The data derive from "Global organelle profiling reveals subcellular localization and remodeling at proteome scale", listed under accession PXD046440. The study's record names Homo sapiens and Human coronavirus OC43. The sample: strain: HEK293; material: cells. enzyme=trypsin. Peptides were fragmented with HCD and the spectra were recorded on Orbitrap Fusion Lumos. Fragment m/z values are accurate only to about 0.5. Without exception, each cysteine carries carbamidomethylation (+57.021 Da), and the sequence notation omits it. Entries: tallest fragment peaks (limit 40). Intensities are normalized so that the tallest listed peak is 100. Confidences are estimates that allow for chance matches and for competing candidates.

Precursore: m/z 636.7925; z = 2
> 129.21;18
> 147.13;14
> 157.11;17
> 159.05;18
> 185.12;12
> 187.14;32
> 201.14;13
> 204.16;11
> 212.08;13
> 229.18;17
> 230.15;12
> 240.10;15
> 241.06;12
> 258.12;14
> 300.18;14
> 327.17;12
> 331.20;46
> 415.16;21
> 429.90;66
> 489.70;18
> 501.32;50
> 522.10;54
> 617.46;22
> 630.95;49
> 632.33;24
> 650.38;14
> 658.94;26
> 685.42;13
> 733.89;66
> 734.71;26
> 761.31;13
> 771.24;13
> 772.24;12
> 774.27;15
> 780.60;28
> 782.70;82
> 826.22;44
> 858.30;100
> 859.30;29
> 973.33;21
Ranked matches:
#1 ADLDPEMPAEGK: 99%
PTMs: none
Molecular formula: C53H85N13O21S
Precursor error: +0.1 ppm
Backbone bonds with an ion: 8 of 11
Source protein: Protein FAM83D (FAM83D, Q9H4H8)
Taxon: Homo sapiens
Precursor neutral mass: 1271.570 Da
Residues the ladder does not order: A1-D2, P8-E10
Assignments: y1-H2O 129.21 | y1 147.13 | a2 159.05 | b2 187.14 | y2 204.16 | b3 300.18 | b4 415.16 | y8++ 429.90 | y5 501.32 | y6 632.33 | y7 761.31 | y8 858.30 | y8 13C 859.30 | y9 973.33